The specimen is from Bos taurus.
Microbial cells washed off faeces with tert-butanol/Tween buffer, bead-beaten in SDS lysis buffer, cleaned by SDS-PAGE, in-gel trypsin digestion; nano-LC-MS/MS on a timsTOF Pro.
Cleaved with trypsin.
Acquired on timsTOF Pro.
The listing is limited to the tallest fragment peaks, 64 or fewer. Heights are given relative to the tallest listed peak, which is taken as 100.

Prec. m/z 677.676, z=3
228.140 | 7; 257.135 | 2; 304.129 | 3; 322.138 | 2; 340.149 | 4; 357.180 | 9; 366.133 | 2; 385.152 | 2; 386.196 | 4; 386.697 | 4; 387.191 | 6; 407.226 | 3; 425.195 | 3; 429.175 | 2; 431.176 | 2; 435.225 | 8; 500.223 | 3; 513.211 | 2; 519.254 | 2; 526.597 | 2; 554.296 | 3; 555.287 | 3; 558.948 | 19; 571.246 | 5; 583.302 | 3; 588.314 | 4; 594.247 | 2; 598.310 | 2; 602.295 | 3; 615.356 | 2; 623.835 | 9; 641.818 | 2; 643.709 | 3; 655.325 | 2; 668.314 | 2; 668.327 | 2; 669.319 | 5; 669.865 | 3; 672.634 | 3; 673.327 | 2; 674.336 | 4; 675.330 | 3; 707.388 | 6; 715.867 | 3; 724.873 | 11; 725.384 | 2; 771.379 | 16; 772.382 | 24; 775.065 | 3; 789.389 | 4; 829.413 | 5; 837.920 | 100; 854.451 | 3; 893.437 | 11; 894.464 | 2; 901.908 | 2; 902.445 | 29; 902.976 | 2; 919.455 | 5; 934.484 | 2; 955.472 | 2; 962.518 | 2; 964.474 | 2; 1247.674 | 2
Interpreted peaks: 340.149 (b3-NH3), 357.180 (b3), 429.175 (int(PEW[Oxidation])), 558.948 (y15^3), 588.314 (y11^2), 615.356 (y5-H2O), 623.835 (y12^2), 715.867 (y13-H2O^2), 724.873 (y13^2), 789.389 (y14^2), 829.413 (y15-NH3^2), 837.920 (y15^2), 893.437 (y16-H2O^2), 902.445 (y16^2), 962.518 (y8)
Hits:
1. NLEPEW[Oxidation]AAAATEVKEQTK (confidence 0.40)